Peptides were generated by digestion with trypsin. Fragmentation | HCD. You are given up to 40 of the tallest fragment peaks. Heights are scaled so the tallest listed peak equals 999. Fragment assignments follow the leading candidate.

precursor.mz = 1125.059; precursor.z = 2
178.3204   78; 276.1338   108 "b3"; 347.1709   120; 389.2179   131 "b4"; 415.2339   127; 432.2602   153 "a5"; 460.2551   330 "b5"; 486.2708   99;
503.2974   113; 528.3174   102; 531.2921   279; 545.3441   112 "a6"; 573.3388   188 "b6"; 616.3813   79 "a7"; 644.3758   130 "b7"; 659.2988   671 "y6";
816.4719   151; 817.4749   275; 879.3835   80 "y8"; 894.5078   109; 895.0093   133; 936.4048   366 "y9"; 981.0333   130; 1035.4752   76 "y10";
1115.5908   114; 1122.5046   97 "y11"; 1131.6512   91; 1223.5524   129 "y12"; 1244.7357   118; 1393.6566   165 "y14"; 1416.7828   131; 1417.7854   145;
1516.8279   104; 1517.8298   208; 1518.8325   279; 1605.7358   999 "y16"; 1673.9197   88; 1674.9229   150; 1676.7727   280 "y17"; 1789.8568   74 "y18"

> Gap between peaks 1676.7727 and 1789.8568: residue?
The spacing comes out at 113.0841. That corresponds to leucine or isoleucine (L/I), residue mass 113.0841.

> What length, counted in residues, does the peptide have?
It contains 23 residues.

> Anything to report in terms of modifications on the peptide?
No modifications to list.

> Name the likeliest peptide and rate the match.
AGFIALAPDGLTSVGGYPGNDEK (confident)

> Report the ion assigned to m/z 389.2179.
For m/z 389.2179, the assignment is b4: the first 4 residues (AGFI), charge 1+.

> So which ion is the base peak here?
m/z 1605.7358 = y16; the last 16 residues (PDGLTSVGGYPGNDEK), charge 1+.

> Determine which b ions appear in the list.
b3, b4, b5, b6 and b7.